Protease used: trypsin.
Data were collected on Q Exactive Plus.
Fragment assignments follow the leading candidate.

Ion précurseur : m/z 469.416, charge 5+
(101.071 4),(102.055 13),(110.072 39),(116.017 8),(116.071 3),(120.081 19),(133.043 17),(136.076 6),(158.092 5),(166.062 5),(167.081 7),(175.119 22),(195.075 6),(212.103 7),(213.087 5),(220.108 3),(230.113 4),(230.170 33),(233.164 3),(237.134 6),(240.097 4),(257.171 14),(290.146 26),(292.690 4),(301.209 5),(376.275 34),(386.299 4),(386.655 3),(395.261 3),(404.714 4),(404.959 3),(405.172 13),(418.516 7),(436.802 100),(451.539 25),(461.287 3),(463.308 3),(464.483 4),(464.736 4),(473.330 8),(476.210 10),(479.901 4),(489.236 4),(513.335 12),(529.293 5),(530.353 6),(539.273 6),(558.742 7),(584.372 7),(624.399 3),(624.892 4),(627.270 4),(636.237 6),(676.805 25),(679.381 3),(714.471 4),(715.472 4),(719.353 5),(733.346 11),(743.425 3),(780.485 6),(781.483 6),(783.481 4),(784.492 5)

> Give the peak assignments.
Imm-E 102.055, Imm-H 110.072, Imm-C(cam) 133.043, y1-NH3 158.092, y1 175.119, whole tag 230.170, b2 237.134, y2 290.146, y3 405.172, b9(3+) 451.539, y4 476.210, b10(3+) 489.236, y5 636.237, b9(2+) 676.805, b10(2+) 733.346

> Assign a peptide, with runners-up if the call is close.
  VHK(tmt)EC(cam)C(cam)HGDLLEC(cam)ADDR: 0.99